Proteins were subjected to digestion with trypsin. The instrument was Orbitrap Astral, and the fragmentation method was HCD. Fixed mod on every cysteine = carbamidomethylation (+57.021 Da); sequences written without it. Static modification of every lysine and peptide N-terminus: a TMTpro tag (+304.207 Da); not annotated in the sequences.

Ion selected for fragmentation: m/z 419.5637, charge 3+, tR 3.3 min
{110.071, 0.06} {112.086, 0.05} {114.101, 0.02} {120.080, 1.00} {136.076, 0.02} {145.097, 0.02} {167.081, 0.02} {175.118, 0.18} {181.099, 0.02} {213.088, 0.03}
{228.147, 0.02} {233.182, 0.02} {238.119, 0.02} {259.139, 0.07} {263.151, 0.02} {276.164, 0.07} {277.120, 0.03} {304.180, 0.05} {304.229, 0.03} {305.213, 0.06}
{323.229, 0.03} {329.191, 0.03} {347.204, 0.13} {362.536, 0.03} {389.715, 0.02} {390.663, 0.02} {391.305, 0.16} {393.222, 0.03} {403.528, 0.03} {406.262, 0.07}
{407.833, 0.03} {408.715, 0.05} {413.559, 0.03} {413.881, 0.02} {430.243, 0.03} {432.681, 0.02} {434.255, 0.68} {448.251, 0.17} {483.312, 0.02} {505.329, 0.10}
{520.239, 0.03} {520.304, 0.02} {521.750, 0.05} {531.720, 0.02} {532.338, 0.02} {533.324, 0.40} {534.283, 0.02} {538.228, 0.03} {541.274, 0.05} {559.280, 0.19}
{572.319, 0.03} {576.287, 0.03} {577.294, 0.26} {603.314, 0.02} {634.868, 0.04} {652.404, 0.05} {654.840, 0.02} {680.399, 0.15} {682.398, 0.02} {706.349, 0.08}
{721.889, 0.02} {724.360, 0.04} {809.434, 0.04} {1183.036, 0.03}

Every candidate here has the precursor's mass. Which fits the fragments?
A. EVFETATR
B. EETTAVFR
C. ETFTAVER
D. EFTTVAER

Option A: EVFETATR.

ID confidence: 0.99
Peak identities:
y1 175.118
y2 276.164
y3 347.204
y4 448.251
y5 577.294
y6 724.360
b1 434.255
b2 533.324
b3 680.399
b4 809.434
y2-NH3 259.139
y3-H2O 329.191
y4-H2O 430.243
y5-H2O 559.280
y6-H2O 706.349
a1 406.262
a2 505.329
a3 652.404
precursor-H2O+++ 413.559
int(FE) 277.120
immonium R-NH3 112.086
immonium F 120.080
intact tag 305.213